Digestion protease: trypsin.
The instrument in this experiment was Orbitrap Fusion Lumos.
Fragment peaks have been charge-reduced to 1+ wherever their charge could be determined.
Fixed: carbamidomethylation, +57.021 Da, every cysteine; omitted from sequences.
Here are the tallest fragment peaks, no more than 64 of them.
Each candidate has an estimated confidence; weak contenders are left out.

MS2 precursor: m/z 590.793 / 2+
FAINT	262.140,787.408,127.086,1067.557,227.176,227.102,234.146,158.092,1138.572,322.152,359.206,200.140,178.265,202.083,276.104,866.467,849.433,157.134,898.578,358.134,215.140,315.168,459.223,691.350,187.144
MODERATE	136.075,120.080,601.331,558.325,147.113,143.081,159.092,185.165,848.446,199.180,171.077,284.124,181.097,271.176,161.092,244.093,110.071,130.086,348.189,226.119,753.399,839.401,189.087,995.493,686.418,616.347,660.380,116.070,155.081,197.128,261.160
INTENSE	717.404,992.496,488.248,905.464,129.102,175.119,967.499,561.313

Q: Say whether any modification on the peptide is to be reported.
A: Nope.

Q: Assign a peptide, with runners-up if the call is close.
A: {"STSGMGVSWIR": "confident"}

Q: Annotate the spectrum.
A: y6 717.40; y9 992.50; y8 905.46; y1 175.12; y4 561.31; Imm-W 159.09; y7 848.45; b2-H2O 171.08; y2-NH3 271.18; a2 161.09; b2 189.09; y5 660.38; y1-NH3 158.09; y6(2+) 359.21

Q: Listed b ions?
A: b2.

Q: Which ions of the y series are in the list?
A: y1, y4, y5, y6, y7, y8 and y9.